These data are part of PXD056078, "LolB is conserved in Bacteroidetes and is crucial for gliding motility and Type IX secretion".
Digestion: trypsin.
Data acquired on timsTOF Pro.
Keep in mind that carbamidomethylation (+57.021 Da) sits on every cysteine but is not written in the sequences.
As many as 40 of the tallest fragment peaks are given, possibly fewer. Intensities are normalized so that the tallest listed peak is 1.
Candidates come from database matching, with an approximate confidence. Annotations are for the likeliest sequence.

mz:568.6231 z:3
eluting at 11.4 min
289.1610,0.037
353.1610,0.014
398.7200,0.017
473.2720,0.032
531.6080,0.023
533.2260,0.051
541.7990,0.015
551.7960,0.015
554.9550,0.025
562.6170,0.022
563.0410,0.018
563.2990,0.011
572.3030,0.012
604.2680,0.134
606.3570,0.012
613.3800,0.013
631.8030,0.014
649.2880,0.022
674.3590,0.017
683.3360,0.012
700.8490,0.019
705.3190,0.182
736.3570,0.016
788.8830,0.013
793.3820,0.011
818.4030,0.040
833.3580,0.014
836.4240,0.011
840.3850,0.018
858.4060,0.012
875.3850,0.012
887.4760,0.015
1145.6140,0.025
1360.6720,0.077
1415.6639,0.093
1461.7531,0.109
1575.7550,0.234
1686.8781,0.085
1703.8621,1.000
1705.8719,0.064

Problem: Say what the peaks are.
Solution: 289.1610 is y2 | 533.2260 is y4 | 604.2680 is y5 | 705.3190 is y6 | 353.1610 is y6^2+ | 818.4030 is y7 | 1360.6720 is y12 | 1575.7550 is y14 | 572.3030 is b5 | 858.4060 is y8-NH3 | 541.7990 is b10-H2O^2+ | 562.6170 is p-H2O^3+ | 1703.8621 is p

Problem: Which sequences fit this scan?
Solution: KNTVEKEGLTAEDNR
Estimated probability: 99%

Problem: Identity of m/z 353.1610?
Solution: The ion y6^2+ gives the peak at m/z 353.1610; it corresponds to the last 6 residues (TAEDNR), charge 2+.

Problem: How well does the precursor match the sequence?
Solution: The m/z calculates to 568.6235, so the error is -0.7 ppm.

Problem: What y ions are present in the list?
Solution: y2, y4, y5, y6, y7, y12 and y14.

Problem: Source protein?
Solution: Lipoprotein (BKM63_01060, A0A1J7CQN3), residues 175 to 189; it is shared, with other genes numbering 1.